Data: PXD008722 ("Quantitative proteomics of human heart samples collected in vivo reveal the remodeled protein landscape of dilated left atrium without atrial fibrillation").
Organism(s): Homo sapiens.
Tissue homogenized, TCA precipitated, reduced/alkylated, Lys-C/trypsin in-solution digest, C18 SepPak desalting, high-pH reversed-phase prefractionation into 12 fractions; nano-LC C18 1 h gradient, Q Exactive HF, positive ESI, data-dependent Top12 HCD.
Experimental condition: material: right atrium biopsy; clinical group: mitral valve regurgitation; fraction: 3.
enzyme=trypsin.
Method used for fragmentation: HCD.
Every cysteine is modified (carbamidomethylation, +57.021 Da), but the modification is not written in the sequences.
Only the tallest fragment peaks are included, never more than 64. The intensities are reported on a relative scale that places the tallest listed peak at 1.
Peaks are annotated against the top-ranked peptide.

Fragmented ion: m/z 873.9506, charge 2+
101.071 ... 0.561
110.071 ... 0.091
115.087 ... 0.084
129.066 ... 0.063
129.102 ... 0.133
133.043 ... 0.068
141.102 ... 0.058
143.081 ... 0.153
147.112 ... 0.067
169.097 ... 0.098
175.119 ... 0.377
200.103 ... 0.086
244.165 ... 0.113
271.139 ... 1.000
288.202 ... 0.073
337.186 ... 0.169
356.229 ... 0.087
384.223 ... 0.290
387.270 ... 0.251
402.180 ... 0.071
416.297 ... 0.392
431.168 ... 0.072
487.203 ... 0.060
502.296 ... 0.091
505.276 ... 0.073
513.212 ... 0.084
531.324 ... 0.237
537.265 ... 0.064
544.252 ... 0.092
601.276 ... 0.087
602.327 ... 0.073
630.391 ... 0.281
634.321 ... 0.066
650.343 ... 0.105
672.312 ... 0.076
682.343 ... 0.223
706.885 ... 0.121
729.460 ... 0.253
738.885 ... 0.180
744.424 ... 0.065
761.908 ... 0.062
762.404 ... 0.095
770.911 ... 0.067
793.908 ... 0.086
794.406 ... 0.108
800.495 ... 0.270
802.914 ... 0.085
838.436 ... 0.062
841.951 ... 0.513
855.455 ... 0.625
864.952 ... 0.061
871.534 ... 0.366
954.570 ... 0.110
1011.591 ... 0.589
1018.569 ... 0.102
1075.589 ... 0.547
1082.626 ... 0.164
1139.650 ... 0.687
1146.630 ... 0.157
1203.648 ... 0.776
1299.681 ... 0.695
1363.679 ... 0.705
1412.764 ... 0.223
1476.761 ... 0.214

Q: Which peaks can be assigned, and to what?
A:
* 175.119 = y(1)+ +R
* 288.202 = y(2)+ +I
* 416.297 = y(3)+ +K
* 531.324 = y(4)+ +D
* 630.391 = y(5)+ +V
* 729.460 = y(6)+ +V
* 800.495 = y(7)+ +A
* 871.534 = y(8)+ +A
* 1018.569 = y(9)+ +M[Oxidation]
* 1075.589 = y(10)+ +G
* 1146.630 = y(11)+ +A
* 1203.648 = y(12)+ +G
* 602.327 = y(12)++
* 1363.679 = y(13)+ +C
* 682.343 = y(13)++
* 1476.761 = y(14)+ +L
* 738.885 = y(14)++
* 802.914 = y(15)++ +Q
* 838.436 = y(16)++ +A
* 143.081 = b(2)+ +AA
* 271.139 = b(3)+ +Q
* 384.223 = b(4)+ +L
* 544.252 = b(5)+ +C
* 601.276 = b(6)+ +G
* 672.312 = b(7)+ +A
* 954.570 = y(9)-CH4SO+
* 1011.591 = y(10)-CH4SO+
* 1082.626 = y(11)-CH4SO+
* 1139.650 = y(12)-CH4SO+
* 1299.681 = y(13)-CH4SO+
* 650.343 = y(13)-CH4SO++
* 1412.764 = y(14)-CH4SO+
* 706.885 = y(14)-CH4SO++
* 770.911 = y(15)-CH4SO++
* 793.908 = y(15)-H2O++
* 794.406 = y(15)-NH3++
* 115.087 = a(2)+
* 356.229 = a(4)+
* 841.951 = precursor-CH4SO++
* 864.952 = precursor-H2O++
* 129.066 = GA internal
* 200.103 = AQ internal
* 402.180 = QLC internal
* 101.071 = imm Q
* 133.043 = imm C(cam)

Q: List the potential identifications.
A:
1. AAQLCGAGM[Oxidation]AAVVDKIR | confident

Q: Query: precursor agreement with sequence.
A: The m/z should be 873.9531 in theory, so the error is -2.9 ppm.

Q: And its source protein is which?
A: Hexokinase-1 (HK1, P19367), residues 830 to 846.